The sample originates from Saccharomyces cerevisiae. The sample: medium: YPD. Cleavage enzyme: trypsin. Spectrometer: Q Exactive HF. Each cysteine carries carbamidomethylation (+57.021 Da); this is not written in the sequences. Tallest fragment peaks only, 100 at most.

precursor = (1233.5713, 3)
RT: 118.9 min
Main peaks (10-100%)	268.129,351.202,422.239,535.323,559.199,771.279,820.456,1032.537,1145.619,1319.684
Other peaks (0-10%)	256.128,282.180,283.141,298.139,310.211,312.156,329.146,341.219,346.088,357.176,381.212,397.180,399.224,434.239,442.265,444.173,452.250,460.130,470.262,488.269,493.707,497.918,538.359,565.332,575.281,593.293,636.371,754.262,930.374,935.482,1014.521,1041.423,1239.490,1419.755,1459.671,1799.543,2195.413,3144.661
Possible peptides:
* VNDDDPDPNANAANGSDEIDQLVSSLPDPSTLAGFK [probable, 90%]
Modifications: none | Chemical formula: C155H240N42O63 | Calculated monoisotopic mass: 3697.6867 Da | Backbone bonds with an ion: 13 of 35 | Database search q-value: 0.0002 | Protein's organism: Saccharomyces cerevisiae | Measured neutral mass: 3697.692 Da | Termini: one end was not made by the enzyme
Explained peaks: 283.141 int. PNA, 329.146 b3, 341.219 int. QLV, 346.088 int. DDD, 351.202 y3, 357.176 int. IDQ, 397.180 int. PNAN, 399.224 int. PSTL, 422.239 y4, 444.173 b4, 460.130 int. NDDD, 470.262 int. IDQL, 535.323 y5, 559.199 b5, 636.371 y6, 771.279 b7, 820.456 y8, 935.482 y9, 1014.521 y10-H2O, 1032.537 y10, 1145.619 y11, 1319.684 y13